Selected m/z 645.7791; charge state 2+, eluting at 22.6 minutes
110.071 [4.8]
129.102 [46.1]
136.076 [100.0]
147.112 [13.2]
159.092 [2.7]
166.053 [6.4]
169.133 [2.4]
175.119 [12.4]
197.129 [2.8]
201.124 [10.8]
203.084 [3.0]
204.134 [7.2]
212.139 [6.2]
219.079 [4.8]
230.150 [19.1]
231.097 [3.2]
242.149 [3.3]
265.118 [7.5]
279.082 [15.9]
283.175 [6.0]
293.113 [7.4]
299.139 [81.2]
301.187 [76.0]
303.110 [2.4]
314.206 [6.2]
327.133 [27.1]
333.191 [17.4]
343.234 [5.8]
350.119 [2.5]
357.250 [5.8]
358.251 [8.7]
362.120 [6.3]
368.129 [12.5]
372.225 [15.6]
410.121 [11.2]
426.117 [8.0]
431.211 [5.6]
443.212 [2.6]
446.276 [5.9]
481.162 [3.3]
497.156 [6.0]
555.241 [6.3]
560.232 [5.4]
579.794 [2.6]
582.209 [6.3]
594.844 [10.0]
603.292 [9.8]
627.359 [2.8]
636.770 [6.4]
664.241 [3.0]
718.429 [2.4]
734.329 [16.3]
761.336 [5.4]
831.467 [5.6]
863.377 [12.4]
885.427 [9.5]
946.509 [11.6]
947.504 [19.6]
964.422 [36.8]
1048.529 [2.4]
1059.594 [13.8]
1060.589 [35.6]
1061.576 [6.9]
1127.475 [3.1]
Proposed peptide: YYTEMC[Carbamidomethyl]AAPGK, very high
PTMs: carbamidomethylation on C6; Molecular formula: C56H83N13O18S2; Calculated mass: 1289.5420 Da; Mass error: +1.2 ppm; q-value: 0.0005; Species: Psylliodes chrysocephalus; Precursor neutral mass: 1289.544 Da
Labelled peaks: {"y1 +K": 147.112, "y2 +G": 204.134, "y3 +P": 301.187, "y4 +A": 372.225, "y6 +C[Carbamidomethyl]A": 603.292, "y7 +M": 734.329, "y8 +E": 863.377, "y9 +T": 964.422, "y10 +Y": 1127.475, "b2 +YY": 327.133, "y1-H2O": 129.102, "y3-H2O": 283.175, "y10-H2O++": 555.241, "a2": 299.139, "p-H2O++": 636.770, "internal TE": 231.097, "internal YT": 265.118, "internal C[Carbamidomethyl]AA": 303.110, "imm. Y": 136.076}

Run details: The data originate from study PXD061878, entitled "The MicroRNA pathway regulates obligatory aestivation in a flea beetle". Organism: Psylliodes chrysocephalus. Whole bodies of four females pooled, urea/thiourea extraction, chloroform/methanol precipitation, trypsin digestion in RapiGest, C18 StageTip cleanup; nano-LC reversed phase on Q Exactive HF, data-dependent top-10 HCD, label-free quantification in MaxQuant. The sample: material: whole body, adult females (pool of 4). Proteolysis was carried out with trypsin. The experiment used HCD for fragmentation.